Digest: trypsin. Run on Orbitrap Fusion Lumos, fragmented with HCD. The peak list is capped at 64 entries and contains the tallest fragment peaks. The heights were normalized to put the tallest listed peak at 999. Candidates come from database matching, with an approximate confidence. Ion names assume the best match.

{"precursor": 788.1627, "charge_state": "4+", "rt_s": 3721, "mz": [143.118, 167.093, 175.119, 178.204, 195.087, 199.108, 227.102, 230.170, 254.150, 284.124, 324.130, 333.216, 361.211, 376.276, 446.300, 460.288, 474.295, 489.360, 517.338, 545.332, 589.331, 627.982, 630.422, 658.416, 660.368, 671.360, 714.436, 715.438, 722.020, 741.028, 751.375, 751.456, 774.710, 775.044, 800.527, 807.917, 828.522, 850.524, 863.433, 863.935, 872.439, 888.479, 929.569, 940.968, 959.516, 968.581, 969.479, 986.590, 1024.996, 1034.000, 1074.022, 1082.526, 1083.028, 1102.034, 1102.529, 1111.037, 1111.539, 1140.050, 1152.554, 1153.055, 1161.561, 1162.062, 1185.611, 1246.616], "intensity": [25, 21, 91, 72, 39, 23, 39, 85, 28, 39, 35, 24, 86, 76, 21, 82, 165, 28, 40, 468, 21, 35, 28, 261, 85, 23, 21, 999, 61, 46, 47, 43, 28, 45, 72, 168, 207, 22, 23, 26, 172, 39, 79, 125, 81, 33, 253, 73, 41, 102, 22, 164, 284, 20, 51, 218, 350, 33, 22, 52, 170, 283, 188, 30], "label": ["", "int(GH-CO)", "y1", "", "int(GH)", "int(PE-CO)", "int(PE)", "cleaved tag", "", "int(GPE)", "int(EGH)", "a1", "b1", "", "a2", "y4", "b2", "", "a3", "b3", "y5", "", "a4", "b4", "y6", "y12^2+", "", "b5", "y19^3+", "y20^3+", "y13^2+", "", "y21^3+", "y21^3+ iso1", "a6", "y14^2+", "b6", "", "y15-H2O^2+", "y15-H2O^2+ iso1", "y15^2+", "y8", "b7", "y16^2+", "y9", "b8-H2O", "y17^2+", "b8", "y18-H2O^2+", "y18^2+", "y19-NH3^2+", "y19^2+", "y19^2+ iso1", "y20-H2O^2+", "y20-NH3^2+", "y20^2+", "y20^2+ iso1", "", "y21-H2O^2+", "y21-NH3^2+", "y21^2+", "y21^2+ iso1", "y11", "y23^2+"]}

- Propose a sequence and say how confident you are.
  [TMT6plex]-MLALGITGPEGHELC[Carbamidomethyl]RPEAVEAEATLR 99%